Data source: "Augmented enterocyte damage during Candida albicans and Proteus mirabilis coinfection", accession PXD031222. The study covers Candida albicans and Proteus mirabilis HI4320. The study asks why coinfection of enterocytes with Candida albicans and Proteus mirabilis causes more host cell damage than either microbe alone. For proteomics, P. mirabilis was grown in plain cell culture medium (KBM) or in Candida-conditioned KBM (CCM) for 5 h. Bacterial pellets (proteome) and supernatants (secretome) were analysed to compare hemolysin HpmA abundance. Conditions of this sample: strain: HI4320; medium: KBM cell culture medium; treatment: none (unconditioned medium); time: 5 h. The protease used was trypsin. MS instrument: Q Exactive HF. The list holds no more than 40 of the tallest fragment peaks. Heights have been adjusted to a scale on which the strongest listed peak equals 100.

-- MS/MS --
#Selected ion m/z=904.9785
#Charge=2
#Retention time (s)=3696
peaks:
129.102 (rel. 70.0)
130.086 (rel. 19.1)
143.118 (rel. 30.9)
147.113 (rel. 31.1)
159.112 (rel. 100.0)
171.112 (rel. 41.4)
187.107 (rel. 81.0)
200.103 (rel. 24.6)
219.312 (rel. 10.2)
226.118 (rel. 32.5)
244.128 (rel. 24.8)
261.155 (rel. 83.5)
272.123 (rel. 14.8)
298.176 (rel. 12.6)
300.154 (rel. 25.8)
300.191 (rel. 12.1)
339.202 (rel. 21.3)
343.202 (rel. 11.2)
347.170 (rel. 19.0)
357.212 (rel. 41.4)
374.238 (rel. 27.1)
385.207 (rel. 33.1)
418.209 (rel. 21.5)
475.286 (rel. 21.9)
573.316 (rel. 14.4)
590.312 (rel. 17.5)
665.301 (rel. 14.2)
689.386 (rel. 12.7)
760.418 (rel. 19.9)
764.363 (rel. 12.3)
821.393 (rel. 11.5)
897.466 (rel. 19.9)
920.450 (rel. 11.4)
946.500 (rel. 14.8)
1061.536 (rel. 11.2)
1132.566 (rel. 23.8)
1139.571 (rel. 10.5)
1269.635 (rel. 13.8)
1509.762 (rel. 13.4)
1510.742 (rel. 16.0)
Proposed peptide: SVIGVDVNQHAVDTINK
Match confidence: secure, 99%
Mods: none; Chemical formula: C77H129N23O27; Calculated monoisotopic mass: 1807.9428 Da; Matched intensity: 69%; Bonds covered: 11 of 16; Protein: UDP-N-acetyl-D-mannosamine dehydrogenase (rffD, B4F1W0); Position in protein: 28-44; Order not shown by the fragments: S1-V2, V5-V7, N8-H10
Fragment matches: 159.112 a2 | 261.155 y2 | 187.107 b2 | 129.102 y1-H2O | 171.112 internal IG | 357.212 b4 | 385.207 internal IGVD | 147.113 y1 | 143.118 internal IG-CO | 374.238 y3 | 244.128 y2-NH3 | 475.286 y4 | 339.202 b4-H2O | 760.418 y7 | 130.086 y1-NH3 | 590.312 y5 | 272.123 internal GVD | 1509.762 y14 | 689.386 y6 | 300.191 b3 | 1139.571 y10